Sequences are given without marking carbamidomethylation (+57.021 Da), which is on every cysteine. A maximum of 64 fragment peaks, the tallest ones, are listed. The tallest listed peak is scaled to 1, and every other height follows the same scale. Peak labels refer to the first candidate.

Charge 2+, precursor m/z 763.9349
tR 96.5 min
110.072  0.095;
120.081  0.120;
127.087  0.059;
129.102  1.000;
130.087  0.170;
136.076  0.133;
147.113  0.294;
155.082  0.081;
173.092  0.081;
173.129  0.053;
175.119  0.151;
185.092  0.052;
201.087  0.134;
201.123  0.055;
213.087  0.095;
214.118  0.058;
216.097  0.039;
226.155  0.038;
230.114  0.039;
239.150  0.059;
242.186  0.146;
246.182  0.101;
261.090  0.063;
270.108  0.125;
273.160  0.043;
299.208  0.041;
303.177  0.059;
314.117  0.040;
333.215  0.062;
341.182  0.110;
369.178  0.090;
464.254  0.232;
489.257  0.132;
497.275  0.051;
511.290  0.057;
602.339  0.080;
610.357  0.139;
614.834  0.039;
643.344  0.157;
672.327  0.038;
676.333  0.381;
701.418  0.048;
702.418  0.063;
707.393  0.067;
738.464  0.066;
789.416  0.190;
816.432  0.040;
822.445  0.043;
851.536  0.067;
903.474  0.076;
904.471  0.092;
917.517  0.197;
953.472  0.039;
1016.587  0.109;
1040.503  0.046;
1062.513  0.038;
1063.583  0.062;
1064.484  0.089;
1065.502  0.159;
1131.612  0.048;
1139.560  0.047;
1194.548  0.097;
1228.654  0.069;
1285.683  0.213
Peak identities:
y1 +K 147.113
y2 +V 246.182
y3 +S 333.215
y4 +M 464.254
y6 +PD 676.333
y7 +L 789.416
y8 +K 917.517
y9 +V 1016.587
y10 +D 1131.612
y11 +P 1228.654
y11++ 614.834
y12 +G 1285.683
y12++ 643.344
y13++ +K 707.393
b2 +LK 242.186
b3 +G 299.208
b5 +PD 511.290
b6 +V 610.357
b8 +KL 851.536
y1-H2O 129.102
y1-NH3 130.087
internal GP-CO 127.087
internal GP 155.082
internal PD-CO 185.092
internal PD 213.087
internal GPD 270.108
internal GPDV 369.178
Best candidate: LKGPDVKLPDMSVK [high]
Chemical formula: C68H119N17O20S
Explained intensity: 62%
Cleavages seen: 12 of 13
Source protein: Neuroblast differentiation-associated protein AHNAK (AHNAK, Q09666)
Residues: 680-693
Species: Homo sapiens
Measured neutral mass: 1525.855 Da
Residues the ladder does not order: P9-D10

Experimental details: The origin of the sample is Homo sapiens. Experimental condition: material: cell line; strain: OVCAR5. Digestion was done with trypsin. The spectra were recorded with HCD fragmentation.